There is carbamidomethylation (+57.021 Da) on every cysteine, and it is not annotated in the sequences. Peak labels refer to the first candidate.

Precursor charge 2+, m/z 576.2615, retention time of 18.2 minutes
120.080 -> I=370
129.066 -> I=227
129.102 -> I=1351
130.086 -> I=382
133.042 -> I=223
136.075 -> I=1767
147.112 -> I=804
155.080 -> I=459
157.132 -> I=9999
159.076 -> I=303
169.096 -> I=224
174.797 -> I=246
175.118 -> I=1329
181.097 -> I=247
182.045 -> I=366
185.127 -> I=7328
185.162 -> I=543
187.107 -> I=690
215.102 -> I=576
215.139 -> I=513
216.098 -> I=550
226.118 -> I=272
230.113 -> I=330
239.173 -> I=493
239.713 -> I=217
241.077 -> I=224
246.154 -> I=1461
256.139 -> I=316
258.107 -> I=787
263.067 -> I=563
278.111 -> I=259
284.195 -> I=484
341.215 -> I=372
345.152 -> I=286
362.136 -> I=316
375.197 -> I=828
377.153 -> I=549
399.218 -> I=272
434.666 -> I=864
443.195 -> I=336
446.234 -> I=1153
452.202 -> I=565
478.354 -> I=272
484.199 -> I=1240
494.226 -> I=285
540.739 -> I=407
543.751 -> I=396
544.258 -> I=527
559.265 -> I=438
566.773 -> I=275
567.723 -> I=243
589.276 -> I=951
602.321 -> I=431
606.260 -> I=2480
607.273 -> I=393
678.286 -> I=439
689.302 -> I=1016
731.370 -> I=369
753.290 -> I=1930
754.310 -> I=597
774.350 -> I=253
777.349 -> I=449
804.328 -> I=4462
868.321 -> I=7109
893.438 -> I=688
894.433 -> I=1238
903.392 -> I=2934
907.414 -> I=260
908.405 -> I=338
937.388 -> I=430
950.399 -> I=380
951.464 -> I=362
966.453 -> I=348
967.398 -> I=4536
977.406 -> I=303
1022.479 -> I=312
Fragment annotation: 133.04 is imm(C(cam)); 157.13 is a2; 175.12 is y1; 185.13 is b2; 187.11 is int VD-CO; 215.10 is int VD; 246.15 is y2; 263.07 is int DM(+15.99); 284.20 is b3; 345.15 is y6-CH4SO^2; 362.14 is int VDM(+15.99); 375.20 is y3; 377.15 is y6^2; 399.22 is b4; 434.67 is y7^2; 446.23 is y4; 452.20 is y8-CH4SO^2; 484.20 is y8^2; 540.74 is y9^2; 544.26 is precursor-CH4SO^2; 606.26 is y5; 689.30 is y6-CH4SO; 753.29 is y6; 804.33 is y7-CH4SO; 868.32 is y7; 903.39 is y8-CH4SO; 967.40 is y8; 977.41 is b9
Candidates, best first:
1) ALVDM(+15.99)CAEAR, 0.99
Modified residues: oxidation on M5
Elemental formula: C45H78N14O17S2
Theoretical neutral mass: 1150.5111 Da
Mass error: -2.3 ppm
From protein: COP9/Signalosome and eIF3 complex-shared subunit 1 (cif-1, Q94261)
Position in protein: 134-143
Measured neutral mass: 1150.508 Da

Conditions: Species of origin: Caenorhabditis elegans. Conditions of this sample: material: embryos; treatment: heat stress (26 °C); extract: GFP-Trap immunoprecipitation. The digest was prepared with trypsin. Instrument = Orbitrap Exploris 480; fragmentation = HCD.